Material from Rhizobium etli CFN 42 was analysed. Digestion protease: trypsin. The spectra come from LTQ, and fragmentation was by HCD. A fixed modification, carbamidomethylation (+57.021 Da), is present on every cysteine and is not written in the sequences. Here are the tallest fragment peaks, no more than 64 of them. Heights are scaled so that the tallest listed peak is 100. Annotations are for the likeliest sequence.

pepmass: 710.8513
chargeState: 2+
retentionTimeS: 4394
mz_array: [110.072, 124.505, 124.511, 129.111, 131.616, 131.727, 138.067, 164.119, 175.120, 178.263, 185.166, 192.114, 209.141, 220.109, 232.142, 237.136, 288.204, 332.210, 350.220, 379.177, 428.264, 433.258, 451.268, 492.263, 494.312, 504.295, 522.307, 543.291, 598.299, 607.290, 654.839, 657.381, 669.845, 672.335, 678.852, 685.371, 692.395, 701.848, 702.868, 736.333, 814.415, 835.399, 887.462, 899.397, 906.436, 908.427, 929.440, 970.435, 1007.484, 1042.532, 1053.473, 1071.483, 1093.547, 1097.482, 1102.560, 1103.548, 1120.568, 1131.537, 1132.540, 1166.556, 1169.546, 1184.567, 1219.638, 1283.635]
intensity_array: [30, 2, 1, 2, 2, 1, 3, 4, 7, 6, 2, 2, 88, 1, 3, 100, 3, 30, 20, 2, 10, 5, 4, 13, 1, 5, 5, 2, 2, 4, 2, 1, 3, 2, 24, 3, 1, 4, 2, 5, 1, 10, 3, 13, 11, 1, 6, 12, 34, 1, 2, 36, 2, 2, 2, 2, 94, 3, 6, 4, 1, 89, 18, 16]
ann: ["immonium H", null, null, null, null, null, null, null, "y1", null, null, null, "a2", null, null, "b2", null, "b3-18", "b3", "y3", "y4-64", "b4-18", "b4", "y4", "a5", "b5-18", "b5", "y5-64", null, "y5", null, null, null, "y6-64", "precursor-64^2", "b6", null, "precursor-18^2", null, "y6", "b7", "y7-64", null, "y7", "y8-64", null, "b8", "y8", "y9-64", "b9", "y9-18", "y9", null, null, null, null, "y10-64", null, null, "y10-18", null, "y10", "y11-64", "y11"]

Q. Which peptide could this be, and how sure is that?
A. HVITAYEDLGM(ox)R
Match confidence: 0.99

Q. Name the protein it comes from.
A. Nitrogenase protein alpha chain (RHE_PD00201, Q8KIN7), residues 370 to 381; it is shared, with other genes numbering 1.